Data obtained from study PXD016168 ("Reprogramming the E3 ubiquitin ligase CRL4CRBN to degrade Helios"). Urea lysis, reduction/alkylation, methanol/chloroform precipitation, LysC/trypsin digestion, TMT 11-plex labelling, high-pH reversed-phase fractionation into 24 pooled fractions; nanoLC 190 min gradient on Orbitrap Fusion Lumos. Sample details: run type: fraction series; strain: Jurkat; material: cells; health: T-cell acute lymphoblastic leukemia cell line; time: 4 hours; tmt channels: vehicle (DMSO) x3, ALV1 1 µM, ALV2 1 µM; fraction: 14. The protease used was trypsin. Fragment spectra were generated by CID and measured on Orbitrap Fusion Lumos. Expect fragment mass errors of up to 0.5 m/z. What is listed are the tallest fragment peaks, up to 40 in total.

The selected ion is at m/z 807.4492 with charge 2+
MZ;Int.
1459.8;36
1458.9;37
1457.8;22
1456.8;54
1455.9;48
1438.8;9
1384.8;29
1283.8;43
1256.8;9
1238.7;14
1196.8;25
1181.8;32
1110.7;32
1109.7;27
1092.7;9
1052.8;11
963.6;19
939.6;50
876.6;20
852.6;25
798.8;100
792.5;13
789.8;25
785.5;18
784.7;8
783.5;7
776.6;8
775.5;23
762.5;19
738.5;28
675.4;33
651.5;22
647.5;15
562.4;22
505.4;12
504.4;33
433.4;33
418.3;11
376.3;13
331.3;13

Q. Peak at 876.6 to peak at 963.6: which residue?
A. With a residue mass of 87.0, serine (S) matches the gap of 87.0.

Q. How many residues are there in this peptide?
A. Number of residues: 12.

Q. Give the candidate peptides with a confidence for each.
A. (+229.16)-TSSGLSNSFAGK(+229.16)
ID confidence: 0.99

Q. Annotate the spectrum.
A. 331.3 (b1); 376.3 (y1); 418.3 (b2); 433.4 (y2); 504.4 (y3); 505.4 (b3); 562.4 (b4); 647.5 (a5); 651.5 (y4); 675.4 (b5); 738.5 (y5); 762.5 (b6); 798.8 (precursor-H2O²⁺); 852.6 (y6); 876.6 (b7); 939.6 (y7); 963.6 (b8); 1052.8 (y8); 1092.7 (b9-H2O or y9-NH3); 1109.7 (y9); 1110.7 (b9); 1181.8 (b10); 1196.8 (y10); 1238.7 (b11); 1283.8 (y11)